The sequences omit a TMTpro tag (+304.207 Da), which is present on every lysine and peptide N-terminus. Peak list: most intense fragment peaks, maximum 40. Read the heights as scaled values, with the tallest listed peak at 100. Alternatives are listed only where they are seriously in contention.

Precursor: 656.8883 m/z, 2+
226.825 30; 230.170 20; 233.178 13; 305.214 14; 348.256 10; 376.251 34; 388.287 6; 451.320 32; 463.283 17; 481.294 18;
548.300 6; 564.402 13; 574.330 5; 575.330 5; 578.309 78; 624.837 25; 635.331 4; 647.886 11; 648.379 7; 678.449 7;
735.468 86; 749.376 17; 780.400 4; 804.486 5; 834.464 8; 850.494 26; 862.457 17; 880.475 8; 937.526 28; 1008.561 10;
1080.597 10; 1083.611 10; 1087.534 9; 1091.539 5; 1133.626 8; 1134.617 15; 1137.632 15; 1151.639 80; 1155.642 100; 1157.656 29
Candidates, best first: {"ASN[Deamidated]GNLK": 0.99}
PTMs: deamidation on N3
Elemental formula: C44[13C]14H99N11[15N]4O18
Mass error: -1.8 ppm
Explained intensity: 48%
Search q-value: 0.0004
Neutral mass: 1311.762 Da
Residues the ladder does not order: none
Annotated peaks: tag ion 305.21; a1 348.26; b1 376.25; y1 451.32; b2 463.28; y2 564.40; b3 578.31; b4 635.33; p-H2O++ 647.89; p-NH3++ 648.38; y3 678.45; y4 735.47; b5 749.38; a6 834.46; y5 850.49; b6 862.46; y6 937.53

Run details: Digestion protease: trypsin. Instrument: Orbitrap Fusion Lumos.